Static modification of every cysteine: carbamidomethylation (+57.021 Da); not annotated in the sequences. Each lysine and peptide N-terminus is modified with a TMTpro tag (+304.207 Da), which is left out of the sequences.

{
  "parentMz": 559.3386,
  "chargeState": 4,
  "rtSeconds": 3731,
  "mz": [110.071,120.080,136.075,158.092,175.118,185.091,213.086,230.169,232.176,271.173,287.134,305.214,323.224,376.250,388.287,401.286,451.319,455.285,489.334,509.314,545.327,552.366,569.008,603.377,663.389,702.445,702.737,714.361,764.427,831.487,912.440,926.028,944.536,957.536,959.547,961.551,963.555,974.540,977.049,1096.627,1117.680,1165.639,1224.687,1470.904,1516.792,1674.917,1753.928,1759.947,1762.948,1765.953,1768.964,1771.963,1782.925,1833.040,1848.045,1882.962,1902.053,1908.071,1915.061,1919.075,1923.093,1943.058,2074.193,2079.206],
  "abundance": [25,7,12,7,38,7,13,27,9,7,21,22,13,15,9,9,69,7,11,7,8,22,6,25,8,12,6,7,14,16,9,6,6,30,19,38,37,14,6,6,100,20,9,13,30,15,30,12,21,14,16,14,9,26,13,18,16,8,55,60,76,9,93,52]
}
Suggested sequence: GKDKEYAEIIR - probable, 90%
Elemental formula: C82[13C]21H171N19[15N]6O28 | Calculated monoisotopic mass: 2233.3252 Da | Explained intensity: 11% | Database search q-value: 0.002 | Precursor neutral mass: 2233.325 Da
Annotated peaks: 136.075 = immonium Y, 158.092 = y1-NH3, 175.118 = y1, 271.173 = y2-NH3, 305.214 = intact tag, 401.286 = y3, 455.285 = b3^2+, 545.327 = b6^3+, 569.008 = b7^3+, 663.389 = y8^2+, 764.427 = y6, 1470.904 = b5

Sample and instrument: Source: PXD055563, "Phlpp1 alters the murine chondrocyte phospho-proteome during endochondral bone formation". The analysed material came from Mus musculus. Experimental condition: material: chondrocytes; extract: total protein (unenriched); fraction: 09. enzyme=trypsin. The spectra were recorded on Orbitrap Fusion Lumos.